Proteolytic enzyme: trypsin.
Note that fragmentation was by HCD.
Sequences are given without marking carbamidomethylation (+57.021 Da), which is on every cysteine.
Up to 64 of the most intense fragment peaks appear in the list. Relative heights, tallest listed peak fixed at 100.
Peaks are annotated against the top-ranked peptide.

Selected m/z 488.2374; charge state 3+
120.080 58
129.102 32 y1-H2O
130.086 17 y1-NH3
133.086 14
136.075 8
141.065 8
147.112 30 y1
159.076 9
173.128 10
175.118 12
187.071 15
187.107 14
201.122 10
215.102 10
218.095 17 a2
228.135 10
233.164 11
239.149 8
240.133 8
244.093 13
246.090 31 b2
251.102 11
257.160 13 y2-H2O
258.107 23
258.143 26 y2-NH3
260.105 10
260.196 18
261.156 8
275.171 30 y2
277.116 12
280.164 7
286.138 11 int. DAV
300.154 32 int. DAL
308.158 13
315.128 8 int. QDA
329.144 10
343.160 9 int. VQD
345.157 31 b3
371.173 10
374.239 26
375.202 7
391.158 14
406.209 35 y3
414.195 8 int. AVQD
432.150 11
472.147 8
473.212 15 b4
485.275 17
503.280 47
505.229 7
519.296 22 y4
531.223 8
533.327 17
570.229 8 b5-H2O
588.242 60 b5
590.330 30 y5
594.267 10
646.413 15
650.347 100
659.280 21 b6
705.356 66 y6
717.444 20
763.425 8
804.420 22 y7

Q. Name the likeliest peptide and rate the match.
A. [Carbamyl]-MAVQDAVDALMQK, probability 0.99

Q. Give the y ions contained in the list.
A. y1, y2, y3, y4, y5, y6 and y7.